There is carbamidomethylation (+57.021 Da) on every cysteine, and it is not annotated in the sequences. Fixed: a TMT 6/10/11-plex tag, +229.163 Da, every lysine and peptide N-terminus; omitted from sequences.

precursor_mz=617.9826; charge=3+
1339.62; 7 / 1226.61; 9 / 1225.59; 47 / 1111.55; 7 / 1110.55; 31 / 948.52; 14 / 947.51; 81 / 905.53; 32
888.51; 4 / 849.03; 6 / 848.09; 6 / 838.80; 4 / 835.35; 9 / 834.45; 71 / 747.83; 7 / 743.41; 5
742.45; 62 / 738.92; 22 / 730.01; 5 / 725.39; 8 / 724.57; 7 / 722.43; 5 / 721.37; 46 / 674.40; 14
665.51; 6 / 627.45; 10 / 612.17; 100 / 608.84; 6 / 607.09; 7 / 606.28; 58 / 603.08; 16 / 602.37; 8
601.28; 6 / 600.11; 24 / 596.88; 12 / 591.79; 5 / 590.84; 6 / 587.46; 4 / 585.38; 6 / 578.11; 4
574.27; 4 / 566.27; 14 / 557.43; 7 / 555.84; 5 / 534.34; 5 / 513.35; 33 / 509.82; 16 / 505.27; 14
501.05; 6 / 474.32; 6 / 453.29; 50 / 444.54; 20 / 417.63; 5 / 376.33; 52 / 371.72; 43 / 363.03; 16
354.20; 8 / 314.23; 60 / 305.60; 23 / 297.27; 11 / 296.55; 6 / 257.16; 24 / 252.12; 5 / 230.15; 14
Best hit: CDSEILYN(deam)NHK
Certainty: probable
Also possible: none
Intensity explained: 74%
Backbone bonds with an ion: 8 of 10
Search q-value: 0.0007
Organism: Homo sapiens
Neutral mass: 1850.926 Da
Order not fixed by the main ion series: C1-D2, S3-E4
Peaks accounted for: precursor-H2O³⁺ (612.17), b6 (947.51), b5 (834.45), y4 (742.45), y3²⁺ (314.23), y1 (376.33), y5²⁺ (453.29), b8 (1225.59), b4 (721.37), y4²⁺ (371.72), y2 (513.35), y5 (905.53), b7 (1110.55), y2²⁺ (257.16), b10²⁺ (738.92), y6²⁺ (509.82), y7²⁺ (566.27), y9²⁺ (674.40), b6 M+1 (948.52), b2 (505.27), y3 (627.45), b8 M+1 (1226.61), b5 M+1 (835.35), y4-NH3 (725.39), b7 M+1 (1111.55), b9 (1339.62), y9-H2O²⁺ (665.51), b6²⁺ (474.32), b10-H2O²⁺ (730.01), b4 M+1 (722.43), y4 M+1 (743.41), b7²⁺ (555.84), b3-H2O (574.27), y5-NH3 (888.51)

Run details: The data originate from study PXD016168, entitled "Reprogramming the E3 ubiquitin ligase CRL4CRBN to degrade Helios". The material is from Homo sapiens. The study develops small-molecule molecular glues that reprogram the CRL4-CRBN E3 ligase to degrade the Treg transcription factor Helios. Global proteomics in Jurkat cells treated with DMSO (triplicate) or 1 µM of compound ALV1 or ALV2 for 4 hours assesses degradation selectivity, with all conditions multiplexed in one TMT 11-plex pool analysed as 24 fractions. Experimental condition: run type: fraction series; strain: Jurkat; material: cells; health: T-cell acute lymphoblastic leukemia cell line; time: 4 hours; tmt channels: vehicle (DMSO) x3, ALV1 1 µM, ALV2 1 µM; fraction: 9. Protease: trypsin. Run on Orbitrap Fusion Lumos, fragmented with CID. The fragment scans are low resolution (about ±0.5 m/z).